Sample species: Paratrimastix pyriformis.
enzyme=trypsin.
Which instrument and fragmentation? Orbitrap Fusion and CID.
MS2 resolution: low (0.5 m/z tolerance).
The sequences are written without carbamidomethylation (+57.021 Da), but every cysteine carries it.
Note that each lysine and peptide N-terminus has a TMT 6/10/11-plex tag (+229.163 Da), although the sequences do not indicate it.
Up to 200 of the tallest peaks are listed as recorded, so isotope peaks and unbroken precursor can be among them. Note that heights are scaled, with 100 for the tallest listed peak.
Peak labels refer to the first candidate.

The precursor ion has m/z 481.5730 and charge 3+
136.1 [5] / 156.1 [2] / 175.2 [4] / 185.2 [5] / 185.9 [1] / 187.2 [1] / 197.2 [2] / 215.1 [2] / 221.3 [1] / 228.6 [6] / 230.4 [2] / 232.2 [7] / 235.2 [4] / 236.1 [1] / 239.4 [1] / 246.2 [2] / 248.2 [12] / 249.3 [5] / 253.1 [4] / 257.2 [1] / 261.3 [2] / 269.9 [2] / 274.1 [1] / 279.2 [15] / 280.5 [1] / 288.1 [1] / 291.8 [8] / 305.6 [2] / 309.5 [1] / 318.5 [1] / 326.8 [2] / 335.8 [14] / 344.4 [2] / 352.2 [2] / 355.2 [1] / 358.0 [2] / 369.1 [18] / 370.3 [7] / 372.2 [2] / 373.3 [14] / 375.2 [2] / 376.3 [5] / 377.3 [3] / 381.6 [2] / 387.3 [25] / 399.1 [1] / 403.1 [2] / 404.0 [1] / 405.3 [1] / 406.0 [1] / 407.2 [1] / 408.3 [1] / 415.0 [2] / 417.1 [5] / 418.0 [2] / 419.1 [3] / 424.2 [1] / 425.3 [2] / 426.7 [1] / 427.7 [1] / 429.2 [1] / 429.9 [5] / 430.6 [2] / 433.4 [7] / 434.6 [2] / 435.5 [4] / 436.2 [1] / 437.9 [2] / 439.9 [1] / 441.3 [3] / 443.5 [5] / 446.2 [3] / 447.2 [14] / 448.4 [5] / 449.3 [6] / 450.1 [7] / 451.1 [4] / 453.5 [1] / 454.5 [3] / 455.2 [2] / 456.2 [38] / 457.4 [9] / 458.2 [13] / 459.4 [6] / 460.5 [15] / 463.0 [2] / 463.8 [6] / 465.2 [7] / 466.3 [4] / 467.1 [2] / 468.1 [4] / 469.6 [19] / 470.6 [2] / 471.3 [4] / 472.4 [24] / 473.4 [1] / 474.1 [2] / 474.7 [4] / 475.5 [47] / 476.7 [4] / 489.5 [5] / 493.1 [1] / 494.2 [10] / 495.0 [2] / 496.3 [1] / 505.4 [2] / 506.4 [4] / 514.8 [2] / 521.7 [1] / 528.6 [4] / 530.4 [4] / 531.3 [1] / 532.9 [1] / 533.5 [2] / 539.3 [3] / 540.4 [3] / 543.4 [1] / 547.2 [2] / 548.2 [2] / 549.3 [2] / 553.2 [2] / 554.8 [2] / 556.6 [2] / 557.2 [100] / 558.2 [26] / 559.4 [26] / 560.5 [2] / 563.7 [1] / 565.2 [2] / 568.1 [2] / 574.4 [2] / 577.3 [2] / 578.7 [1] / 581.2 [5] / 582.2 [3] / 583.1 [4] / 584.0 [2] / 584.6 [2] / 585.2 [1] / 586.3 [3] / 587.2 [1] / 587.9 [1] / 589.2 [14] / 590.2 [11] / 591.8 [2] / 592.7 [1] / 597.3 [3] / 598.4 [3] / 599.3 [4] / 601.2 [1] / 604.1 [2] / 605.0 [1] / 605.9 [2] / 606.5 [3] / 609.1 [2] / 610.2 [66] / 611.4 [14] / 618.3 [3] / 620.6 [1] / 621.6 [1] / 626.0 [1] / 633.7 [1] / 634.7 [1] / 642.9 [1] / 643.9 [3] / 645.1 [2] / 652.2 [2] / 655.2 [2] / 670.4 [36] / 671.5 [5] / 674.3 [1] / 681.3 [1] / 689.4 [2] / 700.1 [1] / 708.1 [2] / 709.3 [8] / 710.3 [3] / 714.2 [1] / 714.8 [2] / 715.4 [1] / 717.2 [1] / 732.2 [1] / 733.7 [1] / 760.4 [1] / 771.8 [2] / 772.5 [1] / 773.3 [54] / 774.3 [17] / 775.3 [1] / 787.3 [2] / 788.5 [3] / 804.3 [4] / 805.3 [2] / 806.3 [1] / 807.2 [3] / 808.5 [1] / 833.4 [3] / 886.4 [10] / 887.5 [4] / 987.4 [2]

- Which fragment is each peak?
  136.1 (imm Y), 279.2 (y5^2), 335.8 (y6^2), 369.1 (y3), 370.3 (y3 isotope), 387.3 (b4^2), 447.2 (b2), 456.2 (y4), 457.4 (y4 isotope), 475.5 (precursor-H2O^3), 494.2 (b6^2), 557.2 (y5), 558.2 (y5 isotope), 610.2 (b3), 611.4 (b3 isotope), 670.4 (y6), 671.5 (y6 isotope), 773.3 (b4), 774.3 (b4 isotope), 833.4 (y7), 886.4 (b5), 887.5 (b5 isotope), 987.4 (b6)

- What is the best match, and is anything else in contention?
  GCYYITSHGR
Assignment confidence: 0.99

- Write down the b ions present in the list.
  b2, b3, b4, b5 and b6.

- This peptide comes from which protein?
  Fructose-1-phosphate kinase (PAPYR_2882, A0ABQ8UNA9), residues 229 to 238.

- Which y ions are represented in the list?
  y3, y4, y5, y6 and y7.